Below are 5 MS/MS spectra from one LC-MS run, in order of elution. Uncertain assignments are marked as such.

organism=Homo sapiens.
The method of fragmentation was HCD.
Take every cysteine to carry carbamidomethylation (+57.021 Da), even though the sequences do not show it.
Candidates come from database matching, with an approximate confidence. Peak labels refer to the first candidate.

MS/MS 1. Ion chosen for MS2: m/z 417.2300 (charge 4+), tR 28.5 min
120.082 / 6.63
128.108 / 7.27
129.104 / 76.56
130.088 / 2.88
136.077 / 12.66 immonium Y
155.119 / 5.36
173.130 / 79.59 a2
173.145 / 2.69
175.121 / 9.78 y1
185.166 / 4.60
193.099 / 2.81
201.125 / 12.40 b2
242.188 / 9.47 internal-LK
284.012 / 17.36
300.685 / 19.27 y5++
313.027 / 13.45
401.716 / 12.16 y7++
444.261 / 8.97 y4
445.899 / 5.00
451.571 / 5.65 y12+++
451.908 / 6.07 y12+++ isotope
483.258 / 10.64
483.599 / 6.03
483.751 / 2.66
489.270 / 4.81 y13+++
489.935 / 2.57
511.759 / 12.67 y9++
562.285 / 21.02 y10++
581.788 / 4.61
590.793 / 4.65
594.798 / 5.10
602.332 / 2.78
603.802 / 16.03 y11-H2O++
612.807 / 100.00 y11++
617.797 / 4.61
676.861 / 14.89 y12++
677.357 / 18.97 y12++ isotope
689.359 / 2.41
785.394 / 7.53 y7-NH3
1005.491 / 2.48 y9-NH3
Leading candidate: TVLKTTGYSDRPTAR
Reliability: secure, 99%
Other candidates: none found
Precursor error: +3.8 ppm
Order not shown by the fragments: T1-V2, G7-Y8, S9-D10, P12-A14

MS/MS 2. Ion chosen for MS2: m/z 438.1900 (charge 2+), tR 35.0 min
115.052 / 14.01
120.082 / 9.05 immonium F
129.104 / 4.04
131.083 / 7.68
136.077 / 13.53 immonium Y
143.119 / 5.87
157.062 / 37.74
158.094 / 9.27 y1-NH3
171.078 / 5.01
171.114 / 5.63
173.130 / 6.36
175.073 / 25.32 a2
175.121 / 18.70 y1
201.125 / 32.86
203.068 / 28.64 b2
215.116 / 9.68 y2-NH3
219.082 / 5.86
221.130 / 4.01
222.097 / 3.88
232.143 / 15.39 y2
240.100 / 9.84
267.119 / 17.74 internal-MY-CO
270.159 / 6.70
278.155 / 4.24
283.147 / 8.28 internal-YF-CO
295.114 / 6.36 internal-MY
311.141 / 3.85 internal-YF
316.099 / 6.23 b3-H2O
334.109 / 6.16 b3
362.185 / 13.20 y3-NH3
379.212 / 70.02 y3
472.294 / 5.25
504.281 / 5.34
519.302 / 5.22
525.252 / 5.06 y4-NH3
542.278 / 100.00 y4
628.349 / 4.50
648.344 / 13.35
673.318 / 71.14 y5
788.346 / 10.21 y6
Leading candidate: SDMYFGR
Reliability: secure, 99%
Other candidates: none found
Precursor error: +1.3 ppm
Order not shown by the fragments: none

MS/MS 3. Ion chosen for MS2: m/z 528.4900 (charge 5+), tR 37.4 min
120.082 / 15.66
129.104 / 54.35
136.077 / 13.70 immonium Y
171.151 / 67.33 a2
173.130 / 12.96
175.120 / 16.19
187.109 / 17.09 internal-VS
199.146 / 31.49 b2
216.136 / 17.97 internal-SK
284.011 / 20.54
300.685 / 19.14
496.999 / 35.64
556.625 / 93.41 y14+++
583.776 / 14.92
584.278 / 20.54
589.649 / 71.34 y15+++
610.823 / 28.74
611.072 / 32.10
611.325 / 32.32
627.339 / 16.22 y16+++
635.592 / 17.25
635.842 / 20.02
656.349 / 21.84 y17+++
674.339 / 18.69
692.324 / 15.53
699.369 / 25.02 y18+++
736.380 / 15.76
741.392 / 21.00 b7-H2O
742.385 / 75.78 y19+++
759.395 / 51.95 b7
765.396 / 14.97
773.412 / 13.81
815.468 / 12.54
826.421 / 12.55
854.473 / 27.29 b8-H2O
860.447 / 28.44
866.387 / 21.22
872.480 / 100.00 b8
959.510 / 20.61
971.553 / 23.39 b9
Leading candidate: VVSKEESIVSSLRLAYKDLEIQ(+0.98)M
Reliability: uncertain, 60%
Other candidates: VVSKEESIVSSLRLAYKDLEIQM picked at isotope +1, outside chance, 30%
Deamidation and a 13C precursor both add about 1 Da.

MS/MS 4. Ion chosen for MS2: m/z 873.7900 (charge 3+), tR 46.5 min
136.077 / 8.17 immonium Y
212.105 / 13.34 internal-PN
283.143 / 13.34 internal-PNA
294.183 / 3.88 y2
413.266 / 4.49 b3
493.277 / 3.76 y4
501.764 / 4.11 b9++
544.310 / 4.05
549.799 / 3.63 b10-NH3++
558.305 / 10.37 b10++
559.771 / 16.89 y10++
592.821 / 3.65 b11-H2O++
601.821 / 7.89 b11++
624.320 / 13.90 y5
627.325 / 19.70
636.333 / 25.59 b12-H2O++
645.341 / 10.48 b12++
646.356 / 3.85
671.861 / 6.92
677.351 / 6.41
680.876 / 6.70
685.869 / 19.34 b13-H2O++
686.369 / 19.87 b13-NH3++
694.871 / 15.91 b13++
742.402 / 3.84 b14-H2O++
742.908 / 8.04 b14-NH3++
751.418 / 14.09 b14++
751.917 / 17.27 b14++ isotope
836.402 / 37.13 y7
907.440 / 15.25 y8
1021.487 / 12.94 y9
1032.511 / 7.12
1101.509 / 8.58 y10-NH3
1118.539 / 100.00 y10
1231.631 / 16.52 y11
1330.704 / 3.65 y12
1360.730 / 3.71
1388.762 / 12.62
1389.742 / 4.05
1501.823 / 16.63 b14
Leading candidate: RKQPAGNYSLSSVLPNAPDMAQFK
Reliability: secure, 99%
Other candidates: none found
Precursor error: +7.9 ppm
Order not shown by the fragments: R1-Q3, P4-S9, P18-D19, A21-Q22, F23-K24

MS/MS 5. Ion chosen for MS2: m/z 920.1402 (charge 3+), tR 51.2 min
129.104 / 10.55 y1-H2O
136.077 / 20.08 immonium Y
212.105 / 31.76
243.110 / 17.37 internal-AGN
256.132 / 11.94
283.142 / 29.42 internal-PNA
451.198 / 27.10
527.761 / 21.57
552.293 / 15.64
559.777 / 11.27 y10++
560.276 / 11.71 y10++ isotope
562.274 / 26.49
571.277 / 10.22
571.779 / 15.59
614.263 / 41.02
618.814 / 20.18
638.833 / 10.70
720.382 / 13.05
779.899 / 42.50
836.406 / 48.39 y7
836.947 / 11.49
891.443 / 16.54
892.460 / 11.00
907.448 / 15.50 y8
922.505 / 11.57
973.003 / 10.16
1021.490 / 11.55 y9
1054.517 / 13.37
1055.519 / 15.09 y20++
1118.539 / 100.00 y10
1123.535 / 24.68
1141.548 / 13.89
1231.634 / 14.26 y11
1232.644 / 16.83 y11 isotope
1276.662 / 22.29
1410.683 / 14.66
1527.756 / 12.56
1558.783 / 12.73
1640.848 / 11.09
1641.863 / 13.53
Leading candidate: (+42.01)-PRKQPAGNYSLSSVLPNAPDMAQFK
Reliability: probable, 90%
Other candidates: none found
Precursor error: +2.9 ppm
Order not shown by the fragments: P1-P5, A6-V14, P19-K25